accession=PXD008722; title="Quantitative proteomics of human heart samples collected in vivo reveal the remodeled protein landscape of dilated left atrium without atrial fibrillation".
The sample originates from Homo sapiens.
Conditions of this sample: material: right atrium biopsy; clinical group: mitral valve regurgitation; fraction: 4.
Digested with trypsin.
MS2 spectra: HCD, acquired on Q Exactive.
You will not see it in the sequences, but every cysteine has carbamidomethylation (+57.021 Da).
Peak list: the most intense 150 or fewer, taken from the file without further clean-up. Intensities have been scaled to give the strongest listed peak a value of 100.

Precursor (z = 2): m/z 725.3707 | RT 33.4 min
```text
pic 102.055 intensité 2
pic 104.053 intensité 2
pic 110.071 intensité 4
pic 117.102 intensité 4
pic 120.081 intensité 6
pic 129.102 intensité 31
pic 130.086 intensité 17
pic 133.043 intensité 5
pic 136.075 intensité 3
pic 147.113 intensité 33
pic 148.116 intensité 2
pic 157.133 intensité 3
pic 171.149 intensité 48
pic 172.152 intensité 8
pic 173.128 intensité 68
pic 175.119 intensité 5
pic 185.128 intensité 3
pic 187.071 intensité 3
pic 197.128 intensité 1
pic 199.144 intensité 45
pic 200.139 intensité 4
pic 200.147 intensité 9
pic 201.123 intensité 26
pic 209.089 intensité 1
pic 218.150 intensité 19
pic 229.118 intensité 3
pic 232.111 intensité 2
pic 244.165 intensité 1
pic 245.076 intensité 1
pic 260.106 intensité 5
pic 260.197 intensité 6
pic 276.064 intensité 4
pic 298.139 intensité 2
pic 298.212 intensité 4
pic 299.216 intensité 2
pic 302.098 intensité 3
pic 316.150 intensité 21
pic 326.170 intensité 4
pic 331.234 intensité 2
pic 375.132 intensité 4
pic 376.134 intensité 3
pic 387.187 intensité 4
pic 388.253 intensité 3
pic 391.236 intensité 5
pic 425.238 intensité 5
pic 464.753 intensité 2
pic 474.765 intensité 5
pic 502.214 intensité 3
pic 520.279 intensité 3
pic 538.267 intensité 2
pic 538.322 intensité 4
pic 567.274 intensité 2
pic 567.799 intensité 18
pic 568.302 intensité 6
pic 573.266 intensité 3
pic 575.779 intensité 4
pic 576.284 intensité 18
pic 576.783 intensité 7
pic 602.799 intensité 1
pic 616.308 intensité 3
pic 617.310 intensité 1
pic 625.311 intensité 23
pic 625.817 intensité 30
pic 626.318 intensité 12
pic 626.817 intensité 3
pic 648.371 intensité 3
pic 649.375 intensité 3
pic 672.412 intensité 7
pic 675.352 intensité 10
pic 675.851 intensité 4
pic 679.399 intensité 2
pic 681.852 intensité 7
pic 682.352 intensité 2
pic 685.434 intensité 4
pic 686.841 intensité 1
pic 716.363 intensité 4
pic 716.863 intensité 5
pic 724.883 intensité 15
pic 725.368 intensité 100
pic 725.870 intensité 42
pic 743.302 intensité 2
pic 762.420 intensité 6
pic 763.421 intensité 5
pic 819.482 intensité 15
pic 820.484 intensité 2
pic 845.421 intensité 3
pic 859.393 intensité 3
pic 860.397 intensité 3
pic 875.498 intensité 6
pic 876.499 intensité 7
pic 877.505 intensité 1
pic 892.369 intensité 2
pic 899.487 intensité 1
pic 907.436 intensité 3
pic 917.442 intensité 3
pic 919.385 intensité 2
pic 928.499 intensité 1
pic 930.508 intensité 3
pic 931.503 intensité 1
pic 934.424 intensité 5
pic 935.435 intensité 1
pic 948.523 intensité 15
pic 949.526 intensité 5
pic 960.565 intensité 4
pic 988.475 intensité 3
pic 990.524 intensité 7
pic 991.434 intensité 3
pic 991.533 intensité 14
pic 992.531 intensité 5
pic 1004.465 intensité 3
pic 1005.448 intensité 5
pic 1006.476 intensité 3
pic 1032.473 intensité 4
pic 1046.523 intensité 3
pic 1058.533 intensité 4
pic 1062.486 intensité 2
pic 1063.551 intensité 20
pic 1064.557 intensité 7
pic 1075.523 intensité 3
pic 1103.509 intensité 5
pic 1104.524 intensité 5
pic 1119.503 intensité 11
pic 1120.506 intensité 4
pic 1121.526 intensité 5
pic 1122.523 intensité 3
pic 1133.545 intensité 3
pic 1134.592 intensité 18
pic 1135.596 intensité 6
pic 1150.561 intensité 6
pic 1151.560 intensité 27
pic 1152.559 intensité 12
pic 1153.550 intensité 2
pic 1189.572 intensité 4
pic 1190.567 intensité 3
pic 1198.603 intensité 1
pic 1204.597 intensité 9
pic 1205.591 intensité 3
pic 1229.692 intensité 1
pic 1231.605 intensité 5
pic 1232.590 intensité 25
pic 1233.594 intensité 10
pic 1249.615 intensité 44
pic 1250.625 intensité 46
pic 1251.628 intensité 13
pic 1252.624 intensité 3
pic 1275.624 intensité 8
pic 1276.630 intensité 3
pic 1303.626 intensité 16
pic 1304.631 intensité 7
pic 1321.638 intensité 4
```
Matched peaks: 147.11 [y1+ +K], 218.15 [y2+ +A], 331.23 [y3+ +L], 388.25 [y4+ +G], 672.41 [y6+ +RQ], 819.48 [y7+ +F], 948.52 [y8+ +E], 474.77 [y8++], 1063.55 [y9+ +D], 1134.59 [y10+ +A], 567.80 [y10++], 1249.62 [y11+ +D], 625.31 [y11++], 681.85 [y12++ +L], 201.12 [b2+ +SL], 316.15 [b3+ +D], 387.19 [b4+ +A], 502.21 [b5+ +D], 934.42 [b8+ +EFR], 1062.49 [b9+ +Q], 1119.50 [b10+ +G], 1232.59 [b11+ +L], 1303.63 [b12+ +A], 129.10 [y1-H2O+], 130.09 [y1-NH3+], 200.14 [y2-H2O+], 930.51 [y8-H2O+], 1046.52 [y9-NH3+], 1231.61 [y11-H2O+], 616.31 [y11-H2O++], 298.14 [b3-H2O+], 173.13 [a2+], 1204.60 [a11+], 1275.62 [a12+], 716.36 [p-H2O++], 716.86 [p-NH3++], 725.37 [p++], 157.13 [internal LA-CO], 185.13 [internal LA], 187.07 [internal DA], 229.12 [internal LD], 245.08 [internal DE], 302.10 [internal DAD], 102.06 [immonium E], 120.08 [immonium F], 148.12 [y1+ 13C], 568.30 [y10++ 13C], 625.82 [y11++ 13C], 626.32 [y11++ 13C2], 626.82 [y11++ 13C3], 682.35 [y12++ 13C], 725.87 [p++ 13C], 820.48 [y7+ 13C], 935.44 [b8+ 13C], 949.53 [y8+ 13C], 1064.56 [y9+ 13C], 1120.51 [b10+ 13C], 1135.60 [y10+ 13C], 1205.59 [a11+ 13C], 1233.59 [b11+ 13C], 1250.63 [y11+ 13C], 1251.63 [y11+ 13C2], 1252.62 [y11+ 13C3], 1276.63 [a12+ 13C], 1304.63 [b12+ 13C]
Putative peptide: SLDADEFRQGLAK (almost certain, 99%)
Mods: none
Monoisotopic mass: 1448.7260 Da
Precursor error: +0.6 ppm
Matched intensity: 65%
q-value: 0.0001
From protein: Calcyphosin (CAPS, Q13938)
Protein positions: 126-138
Measured neutral mass: 1448.727 Da
Residues the ladder does not order: none